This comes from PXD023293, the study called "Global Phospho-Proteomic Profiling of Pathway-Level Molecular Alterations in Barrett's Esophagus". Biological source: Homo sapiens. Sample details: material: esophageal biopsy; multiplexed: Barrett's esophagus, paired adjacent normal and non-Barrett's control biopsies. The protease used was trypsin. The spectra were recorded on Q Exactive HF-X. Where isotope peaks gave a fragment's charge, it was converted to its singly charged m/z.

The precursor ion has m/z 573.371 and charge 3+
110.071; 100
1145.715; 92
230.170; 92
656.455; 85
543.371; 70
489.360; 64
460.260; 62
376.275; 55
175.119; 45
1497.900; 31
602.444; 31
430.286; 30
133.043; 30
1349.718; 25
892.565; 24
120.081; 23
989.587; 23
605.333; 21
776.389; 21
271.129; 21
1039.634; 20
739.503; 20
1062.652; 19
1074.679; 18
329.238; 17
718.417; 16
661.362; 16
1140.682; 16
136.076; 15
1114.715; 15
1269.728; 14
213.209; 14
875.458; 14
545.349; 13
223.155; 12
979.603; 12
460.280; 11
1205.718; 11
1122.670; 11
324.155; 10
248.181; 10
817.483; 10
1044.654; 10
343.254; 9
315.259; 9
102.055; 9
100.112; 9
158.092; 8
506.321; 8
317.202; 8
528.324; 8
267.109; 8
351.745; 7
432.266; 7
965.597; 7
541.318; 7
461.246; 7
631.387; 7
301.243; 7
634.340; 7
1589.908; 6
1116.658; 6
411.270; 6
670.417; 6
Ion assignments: 376.275: y1, 489.360: y2, 602.444: y3, 739.503: y4, 965.597: y6, 1062.652: y7, 317.202: b1, 430.286: b2, 543.371: b3, 656.455: b4, 979.603: b7, 1116.658: b8, 324.155: internal PPE, 102.055: immonium E, 110.071: immonium H, 230.170: cleaved tag
Best hit: [+229.1629]-SLILPPEHILK[+229.1629]
How sure: 0.99
Modified residues: a TMT 6/10/11-plex tag on the N-terminus and a TMT 6/10/11-plex tag on K11; Calculated mass: 1717.0908 Da; Explained intensity: 43%; Bonds covered: 9 of 10; Observed mass: 1717.091 Da